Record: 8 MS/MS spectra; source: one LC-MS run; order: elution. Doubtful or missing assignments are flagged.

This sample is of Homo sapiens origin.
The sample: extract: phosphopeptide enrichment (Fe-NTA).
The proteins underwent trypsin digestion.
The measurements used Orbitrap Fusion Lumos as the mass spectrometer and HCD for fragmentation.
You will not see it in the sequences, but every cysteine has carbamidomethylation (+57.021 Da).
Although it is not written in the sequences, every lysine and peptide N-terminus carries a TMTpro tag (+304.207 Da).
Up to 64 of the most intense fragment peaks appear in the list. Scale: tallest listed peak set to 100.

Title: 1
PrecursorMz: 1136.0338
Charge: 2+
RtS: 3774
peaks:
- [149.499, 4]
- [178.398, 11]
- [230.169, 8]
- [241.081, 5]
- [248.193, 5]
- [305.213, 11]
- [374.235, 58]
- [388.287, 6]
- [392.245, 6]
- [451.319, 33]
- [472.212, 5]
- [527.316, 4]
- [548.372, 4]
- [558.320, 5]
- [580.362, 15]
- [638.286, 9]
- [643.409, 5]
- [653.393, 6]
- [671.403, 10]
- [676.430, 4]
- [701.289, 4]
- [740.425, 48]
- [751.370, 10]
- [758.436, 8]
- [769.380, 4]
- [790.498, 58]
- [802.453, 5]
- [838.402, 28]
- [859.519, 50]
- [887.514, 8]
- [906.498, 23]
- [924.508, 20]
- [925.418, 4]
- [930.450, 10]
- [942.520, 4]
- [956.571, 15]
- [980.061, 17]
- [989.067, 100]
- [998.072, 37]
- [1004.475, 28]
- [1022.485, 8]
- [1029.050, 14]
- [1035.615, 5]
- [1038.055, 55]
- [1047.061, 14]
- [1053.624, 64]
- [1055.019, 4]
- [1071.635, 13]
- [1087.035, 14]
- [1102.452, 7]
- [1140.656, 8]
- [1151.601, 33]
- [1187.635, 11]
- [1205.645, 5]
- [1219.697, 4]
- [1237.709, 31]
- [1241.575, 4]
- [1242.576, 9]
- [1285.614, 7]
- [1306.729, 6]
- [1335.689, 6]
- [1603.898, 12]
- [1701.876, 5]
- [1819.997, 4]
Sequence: S[Phospho]PSLS[Phospho]PSPPS[Phospho]PLEK
Est. probability: 99%
Other possibilities: none close
Fragment matches:
y(7)-H3PO4	1053.624
y(4)	790.498
y(5)-H3PO4	859.519
y(1)	451.319
y(7)	1151.601
y(9)-H3PO4	1237.709
b(5)-H3PO4	838.402
y(2)	580.362
y(6)-H3PO4	956.571
p-H3PO4²⁺	1087.035
cleaved tag	305.213
b(4)-H2O	751.370
b(4)-H3PO4	671.403
b(3)-H2O	638.286
y(8)-H3PO4	1140.656
b(7)-H3PO4	1022.485
b(7)-H2O	1102.452
y(9)	1335.689
b(1)	472.212
b(3)-H3PO4	558.320
y(13)-H3PO4	1701.876
internal-PPS[Phospho]PLE	701.289
b(4)	769.380
y(7)-H3PO4²⁺	527.316

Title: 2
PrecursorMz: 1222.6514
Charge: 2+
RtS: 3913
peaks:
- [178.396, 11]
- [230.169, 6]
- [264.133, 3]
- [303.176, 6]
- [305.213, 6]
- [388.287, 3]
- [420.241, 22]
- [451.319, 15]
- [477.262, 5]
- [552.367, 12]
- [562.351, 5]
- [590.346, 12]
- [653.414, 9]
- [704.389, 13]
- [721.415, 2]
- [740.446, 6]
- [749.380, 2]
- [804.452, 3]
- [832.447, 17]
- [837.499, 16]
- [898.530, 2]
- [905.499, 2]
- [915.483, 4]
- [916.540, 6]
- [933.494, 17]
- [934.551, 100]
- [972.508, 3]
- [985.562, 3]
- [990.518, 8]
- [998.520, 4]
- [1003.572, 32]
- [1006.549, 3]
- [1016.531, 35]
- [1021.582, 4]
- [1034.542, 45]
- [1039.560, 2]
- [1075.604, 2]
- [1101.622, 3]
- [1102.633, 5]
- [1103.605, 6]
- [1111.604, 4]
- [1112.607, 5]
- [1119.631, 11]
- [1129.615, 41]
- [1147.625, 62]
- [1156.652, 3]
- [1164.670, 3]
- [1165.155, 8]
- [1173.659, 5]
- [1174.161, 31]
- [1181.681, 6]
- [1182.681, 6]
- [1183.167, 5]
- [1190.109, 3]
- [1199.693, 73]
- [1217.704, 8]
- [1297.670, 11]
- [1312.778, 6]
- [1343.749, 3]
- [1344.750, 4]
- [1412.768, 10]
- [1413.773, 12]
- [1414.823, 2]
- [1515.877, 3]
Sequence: DGLNQTTIPVS[Phospho]PPSTTK
Est. probability: 99%
Other possibilities: none close
Fragment matches:
y(6)	934.551
y(9)-H3PO4	1199.693
b(8)	1147.625
b(7)	1034.542
b(8)-H2O	1129.615
b(7)-H2O	1016.531
y(7)-H3PO4	1003.572
b(1)	420.241
b(5)	832.447
b(6)	933.494
y(5)	837.499
y(1)	451.319
b(4)	704.389
b(11)-H3PO4 iso1	1413.773
y(2)	552.367
b(3)	590.346
y(9)	1297.670
a(8)	1119.631
b(11)-H3PO4	1412.768
y(3)	653.414
y(6)-H2O	916.540
y(4)	740.446
cleaved tag	305.213
y(10)-H3PO4	1312.778
y(8)-H3PO4	1102.633
p-H3PO4²⁺	1173.659
a(3)	562.351
b(2)	477.262
b(6)-H2O	915.483
b(10) iso1	1344.750
a(5)	804.452
b(10)	1343.749
a(7)	1006.549
a(6)	905.499

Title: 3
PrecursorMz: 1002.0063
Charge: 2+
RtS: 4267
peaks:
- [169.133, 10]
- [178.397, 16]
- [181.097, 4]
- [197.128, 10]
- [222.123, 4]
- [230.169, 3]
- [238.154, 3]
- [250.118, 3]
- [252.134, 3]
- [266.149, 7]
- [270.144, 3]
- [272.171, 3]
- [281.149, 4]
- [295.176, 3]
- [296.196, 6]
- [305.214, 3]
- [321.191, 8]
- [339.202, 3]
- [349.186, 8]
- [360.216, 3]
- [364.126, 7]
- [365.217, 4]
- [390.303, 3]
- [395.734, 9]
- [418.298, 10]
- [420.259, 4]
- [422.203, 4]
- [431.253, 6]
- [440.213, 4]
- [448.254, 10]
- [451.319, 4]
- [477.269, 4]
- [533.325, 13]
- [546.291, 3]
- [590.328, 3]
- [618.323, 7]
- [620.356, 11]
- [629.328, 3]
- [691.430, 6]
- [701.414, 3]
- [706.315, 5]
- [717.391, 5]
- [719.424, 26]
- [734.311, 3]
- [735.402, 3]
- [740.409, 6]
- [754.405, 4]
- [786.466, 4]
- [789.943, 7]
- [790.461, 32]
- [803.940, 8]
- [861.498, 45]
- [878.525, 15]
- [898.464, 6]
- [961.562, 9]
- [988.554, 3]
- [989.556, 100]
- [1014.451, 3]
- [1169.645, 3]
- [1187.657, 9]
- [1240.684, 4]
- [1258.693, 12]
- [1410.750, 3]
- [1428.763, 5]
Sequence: IDSVAAQPTATS[Phospho]PVVY
Est. probability: 95%
Other possibilities: none close
Fragment matches:
b(7)	989.556
b(6)	861.498
b(5)	790.461
b(4)	719.424
b(2)	533.325
b(10)	1258.693
b(3)	620.356
internal-PV	197.128
internal-PV-CO	169.133
b(1)	418.298
b(9)	1187.657
a(7)	961.562
internal-S[Phospho]PV	364.126
internal-PVV	296.196
a(4)	691.430
b(12)-H3PO4	1428.763
y(4)	477.269
b(10)-H2O	1240.684
y(2)	281.149
b(4)-H2O	701.414
internal-PTA-H2O	252.134
b(9)-H2O	1169.645
cleaved tag	305.214
internal-PTA	270.144
a(1)	390.303
y(5)-H3PO4	546.291
y(9)	1014.451

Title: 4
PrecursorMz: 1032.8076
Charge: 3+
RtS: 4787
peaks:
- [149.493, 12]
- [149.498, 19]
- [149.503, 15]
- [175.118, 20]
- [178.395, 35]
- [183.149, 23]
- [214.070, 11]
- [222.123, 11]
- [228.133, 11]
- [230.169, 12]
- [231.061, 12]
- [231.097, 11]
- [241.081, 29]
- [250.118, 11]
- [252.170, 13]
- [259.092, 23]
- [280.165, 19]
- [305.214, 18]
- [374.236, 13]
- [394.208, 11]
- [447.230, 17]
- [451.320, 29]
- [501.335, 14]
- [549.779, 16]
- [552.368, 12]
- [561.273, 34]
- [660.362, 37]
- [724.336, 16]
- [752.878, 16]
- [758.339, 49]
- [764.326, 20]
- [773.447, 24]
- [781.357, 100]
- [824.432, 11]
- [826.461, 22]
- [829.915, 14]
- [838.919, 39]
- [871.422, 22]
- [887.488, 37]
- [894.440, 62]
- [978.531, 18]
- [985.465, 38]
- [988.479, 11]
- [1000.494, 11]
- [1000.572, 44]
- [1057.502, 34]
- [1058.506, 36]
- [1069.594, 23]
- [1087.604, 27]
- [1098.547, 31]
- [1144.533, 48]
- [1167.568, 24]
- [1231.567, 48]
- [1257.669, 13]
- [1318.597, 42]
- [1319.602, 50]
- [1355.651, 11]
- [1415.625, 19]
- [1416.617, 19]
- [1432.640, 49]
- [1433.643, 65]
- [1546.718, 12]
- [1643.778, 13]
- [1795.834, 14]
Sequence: S[Phospho]TGQLNLSTS[Phospho]PINSSSYLGYNSNAR picked at isotope +1
Est. probability: 80%
Other possibilities: ST[Phospho]GQLNLSTS[Phospho]PINSSSYLGYNSNAR picked at isotope +1 [10%]; S[Phospho]TGQLNLST[Phospho]SPINSSSYLGYNSNAR picked at isotope +1 [5%]
The peaks do not settle the modification site.
Fragment matches, taking the likeliest candidate:
y(7)	781.357
y(13) iso1	1433.643
y(8)	894.440
y(12) iso1	1319.602
y(13)	1432.640
b(4)	758.339
y(11)	1231.567
y(10)	1144.533
b(7)-H3PO4	1000.572
y(12)	1318.597
b(6)	985.465
b(6)-H3PO4	887.488
b(4)-H3PO4	660.362
y(9) iso1	1058.506
y(5)	561.273
y(9)	1057.502
b(7)	1098.547
b(8)-H3PO4	1087.604
b(5)-H3PO4	773.447
b(8)-H2O	1167.568
b(5)	871.422
y(7)-NH3	764.326
y(1)	175.118
y(13)-NH3 iso1	1416.617
y(13)-NH3	1415.625
cleaved tag	305.214
y(4)	447.230
y(6)	724.336
b(10)-H3PO4	1355.651
internal-LN	228.133

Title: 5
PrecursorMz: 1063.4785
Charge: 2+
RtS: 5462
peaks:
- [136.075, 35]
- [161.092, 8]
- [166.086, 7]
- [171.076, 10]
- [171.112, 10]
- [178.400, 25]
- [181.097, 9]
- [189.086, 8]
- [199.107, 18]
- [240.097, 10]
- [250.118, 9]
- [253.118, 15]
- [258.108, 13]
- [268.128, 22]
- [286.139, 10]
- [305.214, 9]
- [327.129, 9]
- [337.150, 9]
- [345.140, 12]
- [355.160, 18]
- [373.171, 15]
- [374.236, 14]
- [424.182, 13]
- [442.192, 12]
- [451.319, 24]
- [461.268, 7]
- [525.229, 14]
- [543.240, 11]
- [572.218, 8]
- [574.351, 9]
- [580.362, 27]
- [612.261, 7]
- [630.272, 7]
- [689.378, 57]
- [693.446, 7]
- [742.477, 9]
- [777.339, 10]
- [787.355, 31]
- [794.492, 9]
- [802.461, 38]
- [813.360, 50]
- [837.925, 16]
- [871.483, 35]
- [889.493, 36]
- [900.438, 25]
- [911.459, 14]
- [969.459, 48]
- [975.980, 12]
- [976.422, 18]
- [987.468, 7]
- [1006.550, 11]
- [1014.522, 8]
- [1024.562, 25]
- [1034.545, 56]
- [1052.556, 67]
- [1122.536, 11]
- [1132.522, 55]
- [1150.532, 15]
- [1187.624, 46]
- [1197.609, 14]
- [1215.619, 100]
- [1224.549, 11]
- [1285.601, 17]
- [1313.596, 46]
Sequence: S[Phospho]SLDLSYYPTSSSTSF
Est. probability: 70%
Other possibilities: SS[Phospho]LDLSYYPTSSSTSF [25%]
The peaks do not settle the modification site.
Fragment matches, taking the likeliest candidate:
b(8)-H3PO4	1215.619
b(7)-H3PO4	1052.556
b(4)-H3PO4	689.378
b(7)-H2O	1132.522
y(8)	813.360
b(6)-H2O	969.459
b(8)	1313.596
b(5)-H3PO4	802.461
b(6)-H3PO4	889.493
imm. Y	136.075
b(4)	787.355
b(5)	900.438
internal-PTS-H2O	268.128
internal-PT	199.107
y(9)	976.422
a(8)	1285.601
b(7)	1150.532
y(2)	253.118
internal-PTSS	373.171
internal-YYPT	525.229
a(7)	1122.536
internal-PTS	286.139
internal-PT-CO	171.112
internal-TS-H2O	171.076
b(3)-H3PO4	574.351
cleaved tag	305.214
internal-PT-H2O	181.097
internal-TS	189.086
internal-TS-CO	161.092
y(1)	166.086
b(6)	987.468
b(2)-H3PO4	461.268

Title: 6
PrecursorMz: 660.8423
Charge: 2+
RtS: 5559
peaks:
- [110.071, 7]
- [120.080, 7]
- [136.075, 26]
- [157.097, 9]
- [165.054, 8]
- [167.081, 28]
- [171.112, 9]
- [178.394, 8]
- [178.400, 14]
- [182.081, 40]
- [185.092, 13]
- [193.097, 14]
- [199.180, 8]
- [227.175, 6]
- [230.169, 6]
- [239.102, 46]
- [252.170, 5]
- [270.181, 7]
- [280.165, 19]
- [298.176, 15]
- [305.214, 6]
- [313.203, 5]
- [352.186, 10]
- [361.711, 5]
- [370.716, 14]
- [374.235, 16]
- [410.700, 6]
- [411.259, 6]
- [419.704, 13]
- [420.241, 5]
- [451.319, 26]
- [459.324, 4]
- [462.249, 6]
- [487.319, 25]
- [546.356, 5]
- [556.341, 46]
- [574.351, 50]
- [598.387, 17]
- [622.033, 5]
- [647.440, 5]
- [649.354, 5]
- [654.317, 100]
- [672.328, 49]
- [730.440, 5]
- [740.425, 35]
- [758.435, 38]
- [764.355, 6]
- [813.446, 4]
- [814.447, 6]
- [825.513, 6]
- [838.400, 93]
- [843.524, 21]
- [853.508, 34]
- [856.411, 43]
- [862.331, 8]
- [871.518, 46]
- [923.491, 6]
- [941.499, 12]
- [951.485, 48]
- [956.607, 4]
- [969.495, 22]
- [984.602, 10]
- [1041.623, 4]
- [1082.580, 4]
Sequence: S[Phospho]LSPSLLGY
Est. probability: 90%
Other possibilities: SLS[Phospho]PSLLGY [5%]
The peaks do not settle the modification site.
Fragment matches, taking the likeliest candidate:
b(3)-H2O	654.317
b(5)-H2O	838.400
b(3)-H3PO4	574.351
b(3)	672.328
b(6)-H2O	951.485
b(6)-H3PO4	871.518
y(2)	239.102
b(5)	856.411
y(1)	182.081
b(5)-H3PO4	758.435
internal-SP-H2O	167.081
imm. Y	136.075
b(2)-H3PO4	487.319
b(6)	969.495
internal-LSP-H2O	280.165
internal-LSP	298.176
internal-SP	185.092
a(6)	941.499
y(3)	352.186
b(7)-H3PO4	984.602
internal-LG	171.112
internal-SP-CO	157.097
internal-LL-CO	199.180
internal-LL	227.175
cleaved tag	305.214
internal-PSLL	411.259
y(6)	649.354
b(7)	1082.580
b(8)-H3PO4	1041.623

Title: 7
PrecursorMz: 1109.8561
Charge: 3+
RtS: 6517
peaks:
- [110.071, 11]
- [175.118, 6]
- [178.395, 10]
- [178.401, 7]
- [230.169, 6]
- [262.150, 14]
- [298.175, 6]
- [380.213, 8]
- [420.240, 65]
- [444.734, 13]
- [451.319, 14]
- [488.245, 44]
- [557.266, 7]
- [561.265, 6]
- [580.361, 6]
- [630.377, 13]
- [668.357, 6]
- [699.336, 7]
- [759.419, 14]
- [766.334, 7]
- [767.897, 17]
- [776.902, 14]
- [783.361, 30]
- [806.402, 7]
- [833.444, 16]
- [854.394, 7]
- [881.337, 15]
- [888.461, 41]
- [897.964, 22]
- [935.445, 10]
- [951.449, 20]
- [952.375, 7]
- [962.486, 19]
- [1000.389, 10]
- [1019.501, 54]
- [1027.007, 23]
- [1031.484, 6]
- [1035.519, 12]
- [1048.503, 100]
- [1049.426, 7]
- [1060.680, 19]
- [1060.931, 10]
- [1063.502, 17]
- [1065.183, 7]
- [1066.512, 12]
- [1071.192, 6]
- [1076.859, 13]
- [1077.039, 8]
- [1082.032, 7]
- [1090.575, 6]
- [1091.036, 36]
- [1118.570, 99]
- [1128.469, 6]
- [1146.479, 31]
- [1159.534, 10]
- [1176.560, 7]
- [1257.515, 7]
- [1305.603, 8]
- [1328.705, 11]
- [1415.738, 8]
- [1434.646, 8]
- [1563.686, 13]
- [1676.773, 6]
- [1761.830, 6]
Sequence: DPLEEMVPLSHLEEEQPPAPES[Phospho]PESR picked at isotope +1
Est. probability: 99%
Other possibilities: none close
Fragment matches:
y(10)-H3PO4	1048.503
b(7)	1118.570
b(1)	420.240
b(6)	1019.501
y(4)	488.245
b(5)	888.461
b(16)²⁺	1091.036
y(10)	1146.479
y(7)-H3PO4	783.361
b(15)²⁺	1027.007
b(13)²⁺	897.964
y(9)-H3PO4	951.449
b(14)²⁺	962.486
b(11)-H2O²⁺	767.897
b(12)²⁺	833.444
y(7)	881.337
b(4)	759.419
b(11)²⁺	776.902
y(2)	262.150
y(14)-H3PO4	1563.686
p-H3PO4³⁺	1076.859
b(3)	630.377
imm. H	110.071
b(9)	1328.705
b(10)	1415.738
y(12)-H3PO4	1305.603
y(13)-H3PO4	1434.646
y(8)-H3PO4	854.394
y(9)	1049.426
y(11)-H3PO4	1176.560
y(8)	952.375
y(5)-H3PO4	557.266
b(16)-H2O²⁺	1082.032
internal-PLEEMV	699.336
y(11)-NH3	1257.515
y(10)-H2O	1128.469
y(15)-H3PO4	1676.773
internal-PLS	298.175
a(7)	1090.575
y(1)	175.118

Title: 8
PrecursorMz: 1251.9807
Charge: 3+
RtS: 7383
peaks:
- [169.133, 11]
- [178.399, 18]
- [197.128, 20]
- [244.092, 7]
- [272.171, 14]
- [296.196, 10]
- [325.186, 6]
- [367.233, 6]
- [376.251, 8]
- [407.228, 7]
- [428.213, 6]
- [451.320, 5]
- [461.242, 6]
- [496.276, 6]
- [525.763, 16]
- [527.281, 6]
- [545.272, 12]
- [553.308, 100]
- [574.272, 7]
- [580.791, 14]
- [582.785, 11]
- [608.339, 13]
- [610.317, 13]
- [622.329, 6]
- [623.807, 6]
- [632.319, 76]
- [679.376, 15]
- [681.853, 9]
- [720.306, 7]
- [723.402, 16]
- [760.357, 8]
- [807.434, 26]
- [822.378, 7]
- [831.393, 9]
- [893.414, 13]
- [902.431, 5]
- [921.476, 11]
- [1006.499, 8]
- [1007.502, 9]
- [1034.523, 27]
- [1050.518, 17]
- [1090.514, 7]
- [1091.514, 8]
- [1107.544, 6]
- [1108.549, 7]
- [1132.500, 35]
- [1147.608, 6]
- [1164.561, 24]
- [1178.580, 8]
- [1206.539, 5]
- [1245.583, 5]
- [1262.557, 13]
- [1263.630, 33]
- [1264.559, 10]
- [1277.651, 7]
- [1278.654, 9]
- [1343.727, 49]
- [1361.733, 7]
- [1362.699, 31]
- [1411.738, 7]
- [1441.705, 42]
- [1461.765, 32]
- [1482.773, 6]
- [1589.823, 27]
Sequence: ATMAQNENVVVQPVVAENIPVIPLSDS[Phospho]PPPSR picked at isotope +1
Est. probability: 98%
Other possibilities: none close
Fragment matches:
y(5)	553.308
y(13)-H3PO4	1343.727
y(13)	1441.705
y(10)	1132.500
b(9)	1263.630
b(11)	1461.765
b(10)	1362.699
y(10)-H3PO4	1034.523
b(12)	1589.823
b(5)	807.434
b(8)	1164.561
internal-PV	197.128
b(7)	1050.518
b(4)	679.376
internal-PVVAEN	610.317
b(3)	608.339
internal-PV-CO	169.133
b(6)	921.476
internal-PVV	296.196
b(1)	376.251
y(6)	720.306
internal-NE	244.092
internal-PVVAE	496.276
internal-AENI	428.213
y(6)-H3PO4	622.329
internal-PVVA	367.233
internal-VQP	325.186
y(11)-H3PO4	1147.608
y(11)	1245.583